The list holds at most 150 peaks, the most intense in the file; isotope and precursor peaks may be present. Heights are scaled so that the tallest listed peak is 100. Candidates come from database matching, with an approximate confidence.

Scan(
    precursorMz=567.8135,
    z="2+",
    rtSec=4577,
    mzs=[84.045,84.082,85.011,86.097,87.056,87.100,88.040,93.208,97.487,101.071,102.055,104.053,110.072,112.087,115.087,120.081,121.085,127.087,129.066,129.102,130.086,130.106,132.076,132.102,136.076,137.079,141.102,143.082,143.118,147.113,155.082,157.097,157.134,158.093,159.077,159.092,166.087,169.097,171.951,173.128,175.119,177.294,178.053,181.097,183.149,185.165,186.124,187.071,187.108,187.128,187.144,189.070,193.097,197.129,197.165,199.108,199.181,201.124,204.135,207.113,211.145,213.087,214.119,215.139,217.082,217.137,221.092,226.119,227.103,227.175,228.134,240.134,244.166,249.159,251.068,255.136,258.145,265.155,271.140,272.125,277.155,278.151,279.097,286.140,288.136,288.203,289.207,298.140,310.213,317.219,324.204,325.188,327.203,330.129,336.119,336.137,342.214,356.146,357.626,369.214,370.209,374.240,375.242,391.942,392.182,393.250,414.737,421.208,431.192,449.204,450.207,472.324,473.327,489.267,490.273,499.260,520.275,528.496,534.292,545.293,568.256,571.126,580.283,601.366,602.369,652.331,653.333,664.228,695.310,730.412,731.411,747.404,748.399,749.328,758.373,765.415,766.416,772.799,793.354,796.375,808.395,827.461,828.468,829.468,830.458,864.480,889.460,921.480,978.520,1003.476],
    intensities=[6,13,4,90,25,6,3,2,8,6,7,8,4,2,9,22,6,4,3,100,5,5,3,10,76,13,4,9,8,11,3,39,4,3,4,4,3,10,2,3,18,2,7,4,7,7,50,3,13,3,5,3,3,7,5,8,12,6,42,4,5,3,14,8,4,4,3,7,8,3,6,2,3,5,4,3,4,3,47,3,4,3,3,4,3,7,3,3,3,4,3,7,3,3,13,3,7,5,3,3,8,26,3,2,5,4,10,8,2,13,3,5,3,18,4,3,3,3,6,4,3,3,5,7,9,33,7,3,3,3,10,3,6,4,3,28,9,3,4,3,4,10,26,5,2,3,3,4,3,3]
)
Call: GVNVIYDGIGK
Probability correct: 99%
Modified residues: none
Elemental formula: C51H83N13O16
Theoretical neutral mass: 1133.6081 Da
Precursor error: +3.9 ppm
Explained intensity: 58%
Observed mass: 1133.612 Da
Order taken from the database: G1-V2
Explained peaks: Imm-K-NH3 84.082; Imm-L/I 86.097; Imm-N 87.056; Imm-L/I 13C 87.100; Imm-D 88.040; a2 129.102; y1-NH3 130.086; a2 13C 130.106; Imm-Y 136.076; Imm-Y 13C 137.079; y1 147.113; b2 157.097; y2-H2O 186.124; y2-NH3 187.108; y2-H2O 13C 187.128; y2 204.135; VN internal 214.119; GIG internal 228.134; IY-CO internal 249.159; b3 271.140; IY internal 277.155; YD internal 279.097; DGI internal 286.140; y3 317.219; NVI internal 327.203; YDG internal 336.119; a4 342.214; b4 370.209; y4 374.240; y4 13C 375.242; IYD internal 392.182; IYDG internal 449.204; IYDG internal 13C 450.207; y5 489.267; y5 13C 490.273; y6 652.331; y6 13C 653.333; y7-H2O 747.404; y7 765.415; y7 13C 766.416; y8 864.480; y9 978.520

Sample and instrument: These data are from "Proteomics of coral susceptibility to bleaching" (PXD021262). Recorded for this sample: organism: Montipora capitata; material: coral tissue and skeletal matrix. Digestion enzyme: trypsin. The measurements used Q Exactive as the mass spectrometer and HCD for fragmentation.